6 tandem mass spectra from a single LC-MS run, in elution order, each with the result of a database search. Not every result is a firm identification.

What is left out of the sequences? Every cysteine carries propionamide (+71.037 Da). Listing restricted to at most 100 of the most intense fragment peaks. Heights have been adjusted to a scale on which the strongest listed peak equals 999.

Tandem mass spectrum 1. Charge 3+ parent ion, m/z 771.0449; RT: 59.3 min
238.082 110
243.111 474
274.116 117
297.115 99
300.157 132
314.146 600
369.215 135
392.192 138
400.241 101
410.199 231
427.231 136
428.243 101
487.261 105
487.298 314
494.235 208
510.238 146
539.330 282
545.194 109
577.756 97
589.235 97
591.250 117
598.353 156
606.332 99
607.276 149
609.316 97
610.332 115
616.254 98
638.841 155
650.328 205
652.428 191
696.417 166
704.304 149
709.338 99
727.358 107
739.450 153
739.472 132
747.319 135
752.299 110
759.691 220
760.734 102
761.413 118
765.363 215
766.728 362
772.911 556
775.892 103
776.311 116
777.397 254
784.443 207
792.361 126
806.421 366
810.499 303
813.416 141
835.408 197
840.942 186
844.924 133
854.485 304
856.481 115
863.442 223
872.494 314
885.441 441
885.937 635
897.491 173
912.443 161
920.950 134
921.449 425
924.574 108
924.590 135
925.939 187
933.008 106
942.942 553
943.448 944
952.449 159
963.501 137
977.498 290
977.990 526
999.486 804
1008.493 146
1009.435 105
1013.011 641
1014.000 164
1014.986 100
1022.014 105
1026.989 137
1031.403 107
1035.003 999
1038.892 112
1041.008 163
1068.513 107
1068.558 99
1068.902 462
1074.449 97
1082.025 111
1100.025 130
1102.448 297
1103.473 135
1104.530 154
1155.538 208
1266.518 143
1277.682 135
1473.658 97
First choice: NQALNTDN[-17.0265]YGHDLASVQALQR
ID confidence: unlikely, 30%
Runners-up: anything else (likely, 70%)
What each peak is: 243.111: b2, 297.115: b3-NH3, 300.157: int(DLA), 314.146: b3, 410.199: b4-NH3, 427.231: b4, 428.243: y8-NH3++, 487.298: y4, 610.332: y11-H2O++, 638.841: y12-H2O++, 747.319: b14-NH3++, 765.363: precursor-NH3+++, 835.408: y15++, 854.485: y8-H2O, 872.494: y8, 942.942: y17++, 943.448: y17++ 13C, 999.486: y18++, 1035.003: y19++, 1074.449: b10

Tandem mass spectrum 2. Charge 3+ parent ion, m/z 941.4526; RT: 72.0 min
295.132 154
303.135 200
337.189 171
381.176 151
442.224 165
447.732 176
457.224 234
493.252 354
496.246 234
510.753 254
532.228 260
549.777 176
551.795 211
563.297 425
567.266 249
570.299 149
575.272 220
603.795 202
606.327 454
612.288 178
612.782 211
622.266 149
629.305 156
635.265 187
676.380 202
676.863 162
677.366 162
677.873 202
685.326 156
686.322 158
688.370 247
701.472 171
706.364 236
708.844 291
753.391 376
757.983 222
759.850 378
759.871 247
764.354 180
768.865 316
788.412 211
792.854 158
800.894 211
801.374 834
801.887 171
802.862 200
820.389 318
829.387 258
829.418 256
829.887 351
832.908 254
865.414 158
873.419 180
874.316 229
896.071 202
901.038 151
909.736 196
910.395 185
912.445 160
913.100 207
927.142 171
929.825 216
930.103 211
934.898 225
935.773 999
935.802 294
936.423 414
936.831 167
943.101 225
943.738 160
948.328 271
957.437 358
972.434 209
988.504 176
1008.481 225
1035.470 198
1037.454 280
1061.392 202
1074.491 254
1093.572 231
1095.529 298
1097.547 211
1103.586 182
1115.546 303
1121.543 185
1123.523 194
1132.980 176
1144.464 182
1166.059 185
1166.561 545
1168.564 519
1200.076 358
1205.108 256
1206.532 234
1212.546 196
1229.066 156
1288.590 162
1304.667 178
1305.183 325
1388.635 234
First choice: HTGPGILSM[+15.9949]ANAGPNTN[+0.9840]GSQFFICTAK
ID confidence: likely, 70%
Runners-up: HTGPGILSM[+15.9949]ANAGPN[+0.9840]TNGSQFFICTAK (unlikely, 15%); anything else (unlikely, 15%)
The peaks do not settle the modification site.
What each peak is for the leading candidate: 442.224: y7-NH3++, 493.252: y4, 549.777: y9-NH3++, 563.297: b6, 575.272: b12-NH3++, 606.327: y5, 612.288: b13++, 676.380: b7, 686.322: y12-NH3++, 708.844: b15-H2O++, 753.391: y6, 759.850: b16-NH3++, 820.389: y15-NH3++, 935.773: precursor-NH3+++, 1035.470: b21++, 1095.529: b11, 1097.547: y9-H2O, 1115.546: y9, 1166.561: b12, 1388.635: y12

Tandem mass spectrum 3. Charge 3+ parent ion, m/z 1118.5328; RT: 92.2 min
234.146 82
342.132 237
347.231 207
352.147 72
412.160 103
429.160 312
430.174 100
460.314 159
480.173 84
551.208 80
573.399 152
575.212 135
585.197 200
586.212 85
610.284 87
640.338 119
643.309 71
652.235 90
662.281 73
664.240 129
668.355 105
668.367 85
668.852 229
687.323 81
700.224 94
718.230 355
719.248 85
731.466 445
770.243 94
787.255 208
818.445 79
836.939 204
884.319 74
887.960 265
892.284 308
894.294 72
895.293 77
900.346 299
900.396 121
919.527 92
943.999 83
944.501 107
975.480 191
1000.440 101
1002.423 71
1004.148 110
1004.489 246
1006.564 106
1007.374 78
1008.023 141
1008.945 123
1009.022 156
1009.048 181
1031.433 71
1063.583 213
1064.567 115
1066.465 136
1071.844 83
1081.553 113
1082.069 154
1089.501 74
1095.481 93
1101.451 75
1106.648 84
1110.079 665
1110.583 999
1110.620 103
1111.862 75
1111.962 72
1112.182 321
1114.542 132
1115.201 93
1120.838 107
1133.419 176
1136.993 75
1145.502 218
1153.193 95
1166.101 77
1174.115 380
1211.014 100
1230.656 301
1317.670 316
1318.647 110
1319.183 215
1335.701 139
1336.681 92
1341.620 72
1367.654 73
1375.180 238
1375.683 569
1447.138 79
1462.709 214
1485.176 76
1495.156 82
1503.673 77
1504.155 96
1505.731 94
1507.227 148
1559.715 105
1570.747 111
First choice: E[+14.0157]AESCDCLQGFQLTHSLGGGTGSGMGTLLISK
ID confidence: unlikely, 30%
Runners-up: E[+14.0157]AESCDCLQGFQLTHSLGGGTGSGMGTLLLSK (unlikely, 30%); EAE[+14.0157]SCDCLQGFQLTHSLGGGTGSGMGTLLISK (unlikely, 30%); anything else (unlikely, 10%)
What each peak is for the leading candidate: 234.146: y2, 347.231: y3, 460.314: y4, 573.399: y5, 668.355: y15++, 731.466: y7, 836.939: y18++, 894.294: b7, 895.293: b7 13C, 919.527: y9, 943.999: y20++, 944.501: y20++ 13C, 1004.148: y29+++, 1004.489: y29+++ 13C, 1006.564: y10, 1007.374: b8, 1008.023: y21++, 1063.583: y11, 1081.553: y22++, 1095.481: b20++, 1110.079: y23++, 1110.583: y23++ 13C, 1136.993: b21-H2O++, 1174.115: y24++, 1230.656: y25++, 1317.670: y26++, 1318.647: y15-NH3, 1335.701: y15, 1375.180: y27++, 1375.683: y27++ 13C, 1495.156: b29-H2O++, 1504.155: b29++, 1505.731: y29++

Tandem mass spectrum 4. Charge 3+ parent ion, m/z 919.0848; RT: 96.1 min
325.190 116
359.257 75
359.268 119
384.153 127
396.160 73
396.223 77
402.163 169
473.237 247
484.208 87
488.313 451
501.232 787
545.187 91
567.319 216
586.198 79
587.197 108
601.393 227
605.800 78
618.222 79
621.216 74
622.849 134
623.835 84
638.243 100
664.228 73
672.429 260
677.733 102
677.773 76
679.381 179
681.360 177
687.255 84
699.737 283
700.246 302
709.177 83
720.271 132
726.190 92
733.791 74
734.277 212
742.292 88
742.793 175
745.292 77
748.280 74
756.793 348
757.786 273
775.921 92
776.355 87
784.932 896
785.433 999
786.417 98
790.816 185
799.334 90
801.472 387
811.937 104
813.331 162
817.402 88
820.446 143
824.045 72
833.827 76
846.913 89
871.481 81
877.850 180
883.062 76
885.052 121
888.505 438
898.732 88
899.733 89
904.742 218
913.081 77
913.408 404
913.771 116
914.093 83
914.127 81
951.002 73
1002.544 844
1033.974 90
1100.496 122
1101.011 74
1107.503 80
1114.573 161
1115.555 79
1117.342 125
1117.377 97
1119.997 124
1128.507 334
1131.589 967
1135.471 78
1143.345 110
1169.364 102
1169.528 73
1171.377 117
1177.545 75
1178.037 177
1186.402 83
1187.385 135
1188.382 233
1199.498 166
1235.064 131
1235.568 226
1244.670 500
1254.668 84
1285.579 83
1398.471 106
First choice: DATNVGDEGGFAPNILENSEALELVK with an iron(III) ion in place of three protons (+52.911 Da) (unlocalised)
ID confidence: probable, 90%
Runners-up: none close
Protein's organism: Homo sapiens
What each peak is: 325.190: int(PNI), 359.268: y3, 384.153: b4-H2O, 396.223: int(APNI), 402.163: b4, 473.237: a5, 484.208: b5-NH3, 488.313: y4, 501.232: b5, 601.393: y5, 622.849: y11++, 672.429: y6, 679.381: y12++, 681.360: int(PNILEN), 709.177: b7-NH3, 726.190: b7, 775.921: y14-H2O++, 784.932: y14++, 785.433: y14++ 13C, 801.472: y7, 811.937: y15-NH3++, 820.446: y15++, 871.481: y8-NH3, 888.505: y8, 913.081: precursor-H2O+++, 913.408: precursor-NH3+++, 951.002: y18++, 1002.544: y9, 1114.573: y10-NH3, 1131.589: y10, 1169.364: b12-H2O, 1177.545: y22++, 1178.037: y22++ 13C, 1187.385: b12, 1244.670: y11, 1398.471: b14

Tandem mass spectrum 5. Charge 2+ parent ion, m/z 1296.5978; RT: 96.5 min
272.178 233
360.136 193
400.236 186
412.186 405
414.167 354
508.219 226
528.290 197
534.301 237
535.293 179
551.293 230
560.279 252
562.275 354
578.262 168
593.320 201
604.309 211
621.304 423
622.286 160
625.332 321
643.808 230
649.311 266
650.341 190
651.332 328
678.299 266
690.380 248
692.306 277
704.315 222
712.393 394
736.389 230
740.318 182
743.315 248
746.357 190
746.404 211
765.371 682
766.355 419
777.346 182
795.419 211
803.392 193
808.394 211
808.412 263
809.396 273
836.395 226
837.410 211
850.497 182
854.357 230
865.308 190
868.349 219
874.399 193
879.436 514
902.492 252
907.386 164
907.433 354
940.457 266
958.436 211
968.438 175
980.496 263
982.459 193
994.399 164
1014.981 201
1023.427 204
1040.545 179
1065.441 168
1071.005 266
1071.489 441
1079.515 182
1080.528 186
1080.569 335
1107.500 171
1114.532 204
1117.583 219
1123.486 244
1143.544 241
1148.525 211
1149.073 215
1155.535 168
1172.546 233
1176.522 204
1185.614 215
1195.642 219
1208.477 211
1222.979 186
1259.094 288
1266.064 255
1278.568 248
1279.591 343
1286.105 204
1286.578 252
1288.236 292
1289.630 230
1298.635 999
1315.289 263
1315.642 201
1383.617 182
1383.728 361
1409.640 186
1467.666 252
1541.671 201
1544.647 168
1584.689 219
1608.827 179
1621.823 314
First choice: LCYVALDFEQEMATAASSSSLEK[+27.9949]
ID confidence: unlikely, 35%
Runners-up: anything else (likely, 65%)
What each peak is: 621.304: b5, 765.371: y7, 836.395: y8, 907.433: y9, 1071.489: y20++, 1079.515: y11, 1080.528: y11 13C, 1107.500: b9-H2O, 1467.666: y14, 1584.689: b13

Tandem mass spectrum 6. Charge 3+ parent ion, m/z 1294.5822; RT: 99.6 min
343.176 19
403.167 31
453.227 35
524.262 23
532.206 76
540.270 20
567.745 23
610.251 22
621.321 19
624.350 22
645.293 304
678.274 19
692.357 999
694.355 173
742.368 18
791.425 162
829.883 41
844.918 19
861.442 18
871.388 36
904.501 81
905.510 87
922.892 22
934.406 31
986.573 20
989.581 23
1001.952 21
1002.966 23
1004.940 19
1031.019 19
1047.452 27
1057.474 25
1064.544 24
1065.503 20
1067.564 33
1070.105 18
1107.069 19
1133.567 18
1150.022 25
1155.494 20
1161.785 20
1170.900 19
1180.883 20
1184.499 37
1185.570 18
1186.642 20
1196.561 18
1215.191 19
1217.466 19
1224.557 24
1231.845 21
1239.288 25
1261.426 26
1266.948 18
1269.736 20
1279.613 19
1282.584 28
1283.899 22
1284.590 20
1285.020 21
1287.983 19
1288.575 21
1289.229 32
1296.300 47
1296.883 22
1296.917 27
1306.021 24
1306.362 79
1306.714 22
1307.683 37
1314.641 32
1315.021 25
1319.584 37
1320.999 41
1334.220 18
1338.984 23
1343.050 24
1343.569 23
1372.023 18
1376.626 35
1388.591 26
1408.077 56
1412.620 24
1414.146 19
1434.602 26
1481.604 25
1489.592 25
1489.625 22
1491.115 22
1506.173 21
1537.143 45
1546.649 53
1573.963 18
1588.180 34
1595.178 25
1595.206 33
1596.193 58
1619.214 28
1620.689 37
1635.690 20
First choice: CVEELPEWN[+0.9840]FDGSSTLQSEGSNSDMYLVPAAMFR
ID confidence: likely, 75%
Runners-up: CVEELPEWNFDGSSTLQSEGSNSDMYLVPAAMFR selected as M+1 (unlikely, 5%); anything else (unlikely, 20%)
The extra dalton could be deamidation or an isotope peak.
What each peak is for the leading candidate: 403.167: b3, 453.227: y3, 524.262: y4, 532.206: b4, 645.293: b5, 692.357: y6, 791.425: y7, 829.883: y15++, 871.388: b7, 904.501: y8, 905.510: y8 13C, 1001.952: y18++, 1057.474: b8, 1067.564: y9, 1224.557: y23++, 1288.575: precursor-H2O+++, 1319.584: b10, 1434.602: b11, 1506.173: y27++, 1619.214: y29++

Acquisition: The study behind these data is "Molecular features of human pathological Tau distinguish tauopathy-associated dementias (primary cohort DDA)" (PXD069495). The sample analysed here came from Homo sapiens. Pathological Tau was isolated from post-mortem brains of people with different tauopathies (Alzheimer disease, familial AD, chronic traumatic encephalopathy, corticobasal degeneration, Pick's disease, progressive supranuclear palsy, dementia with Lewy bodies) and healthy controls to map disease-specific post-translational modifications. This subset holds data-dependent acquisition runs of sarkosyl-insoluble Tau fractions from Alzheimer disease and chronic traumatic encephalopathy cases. Sample details: material: cerebral cortex; clinical group: Alzheimer disease; extract: sarkosyl-insoluble fraction. Proteins were cut into peptides with trypsin. Instrument for these spectra: timsTOF Pro.